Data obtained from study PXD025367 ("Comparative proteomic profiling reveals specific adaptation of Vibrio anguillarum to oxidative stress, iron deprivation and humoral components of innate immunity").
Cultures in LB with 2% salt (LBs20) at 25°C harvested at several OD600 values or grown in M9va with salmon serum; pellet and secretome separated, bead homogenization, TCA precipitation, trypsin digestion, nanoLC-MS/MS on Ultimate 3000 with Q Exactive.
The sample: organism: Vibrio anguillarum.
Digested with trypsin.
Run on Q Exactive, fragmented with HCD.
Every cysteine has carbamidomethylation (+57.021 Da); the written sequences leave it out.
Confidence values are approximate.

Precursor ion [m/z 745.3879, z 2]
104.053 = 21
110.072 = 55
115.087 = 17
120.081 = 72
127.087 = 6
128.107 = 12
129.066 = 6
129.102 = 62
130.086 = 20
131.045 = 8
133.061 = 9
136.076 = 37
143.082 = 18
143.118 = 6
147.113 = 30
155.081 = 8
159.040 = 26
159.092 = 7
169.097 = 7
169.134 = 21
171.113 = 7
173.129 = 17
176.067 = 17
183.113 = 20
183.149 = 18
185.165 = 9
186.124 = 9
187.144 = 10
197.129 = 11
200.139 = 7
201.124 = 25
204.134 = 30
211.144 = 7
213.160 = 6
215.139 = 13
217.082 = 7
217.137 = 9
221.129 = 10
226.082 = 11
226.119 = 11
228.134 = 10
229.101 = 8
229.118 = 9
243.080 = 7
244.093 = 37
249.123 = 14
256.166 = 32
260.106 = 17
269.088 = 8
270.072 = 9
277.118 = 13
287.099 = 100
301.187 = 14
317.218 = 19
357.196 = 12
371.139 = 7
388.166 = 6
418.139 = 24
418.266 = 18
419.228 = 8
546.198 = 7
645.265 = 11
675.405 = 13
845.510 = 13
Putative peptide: (+43.01)-DQMQVVAGSLTLGK
Confidence: 0.85
Mods: carbamylation on the N-terminus
Molecular formula: C62H108N18O22S
Theoretical neutral mass: 1488.7606 Da
Bonds covered: 10 of 13
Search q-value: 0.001
Residues whose order the peaks leave open: V6-A7, G8-L10
Matched peaks:
y1 147.113
y2 204.134
y3 317.218
y4 418.266
y7 675.405
y9 845.510
b1 159.040
b2 287.099
b3 418.139
b4 546.198
b5 645.265
y1-H2O 129.102
y1-NH3 130.086
y2-H2O 186.124
b2-H2O 269.088
b2-NH3 270.072
a1 131.045
int(VAG) 228.134
int(QMQ) 388.166
Imm-M 104.053